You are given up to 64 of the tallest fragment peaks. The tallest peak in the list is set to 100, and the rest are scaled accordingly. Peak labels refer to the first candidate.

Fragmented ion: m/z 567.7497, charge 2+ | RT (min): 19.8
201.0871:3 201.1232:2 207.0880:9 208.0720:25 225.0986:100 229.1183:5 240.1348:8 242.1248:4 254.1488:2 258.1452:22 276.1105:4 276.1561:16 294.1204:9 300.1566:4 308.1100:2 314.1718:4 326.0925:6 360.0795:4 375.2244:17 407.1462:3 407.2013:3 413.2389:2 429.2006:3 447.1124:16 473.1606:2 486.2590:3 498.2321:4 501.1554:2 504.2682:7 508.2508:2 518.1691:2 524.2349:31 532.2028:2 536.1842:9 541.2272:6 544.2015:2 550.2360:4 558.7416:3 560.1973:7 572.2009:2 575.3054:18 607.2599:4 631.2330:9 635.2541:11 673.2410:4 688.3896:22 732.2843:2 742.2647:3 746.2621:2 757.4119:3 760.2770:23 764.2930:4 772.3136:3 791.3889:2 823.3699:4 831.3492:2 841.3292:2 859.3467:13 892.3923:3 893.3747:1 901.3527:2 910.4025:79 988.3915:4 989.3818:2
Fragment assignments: 276.16 y2 +EK, 375.22 y3 +V, 504.27 y4 +E, 575.31 y5 +A, 688.39 y6 +I, 910.40 y7 +C[Cysteinyl], 524.23 y8(2+) +H, 225.10 b2 +SH, 447.11 b3 +C[Cysteinyl], 560.20 b4 +I, 631.23 b5 +A, 760.28 b6 +E, 859.35 b7 +V, 988.39 b8 +E, 258.15 y2-H2O, 486.26 y4-H2O, 892.39 y7-H2O, 893.37 y7-NH3, 207.09 b2-H2O, 742.26 b6-H2O, 841.33 b7-H2O, 532.20 a4, 732.28 a6, 831.35 a7, 558.74 precursor-H2O(2+), 201.09 internal-AE, 201.12 internal-EV-CO, 229.12 internal-EV, 300.16 internal-AEV, 314.17 internal-IAE, 360.08 internal-HC[Cysteinyl], 407.15 internal-C[Cysteinyl]IA, 413.24 internal-IAEV, 429.20 internal-AEVE, 536.18 internal-C[Cysteinyl]IAE, 544.20 internal-HC[Cysteinyl]IA
ID: SHC[Cysteinyl]IAEVEK
Match probability: 0.90
Formula: C45H75N13O17S2 | Calculated monoisotopic mass: 1133.4845 Da | Bond coverage: 8 of 8 | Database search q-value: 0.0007 | Protein match: Albumin (ALB, P02769) | Position in protein: 310-318 | Precursor neutral mass: 1133.485 Da | Order not fixed by the main ion series: none

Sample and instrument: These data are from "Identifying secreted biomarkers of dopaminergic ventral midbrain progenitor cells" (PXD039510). The sample is from Homo sapiens. Day 17 low-protein (0.2% N2) culture supernatant: urea denaturation, DTT/IAA, ethanol precipitation, trypsin digestion, iRT peptides; vesicles enriched by ultracentrifugation. Label-free DDA/DIA on Q Exactive HF-X. The sample: method: label-free LC-MS/MS, Q Exactive HF-X. Protein digestion was performed with trypsin. Fragmentation by HCD.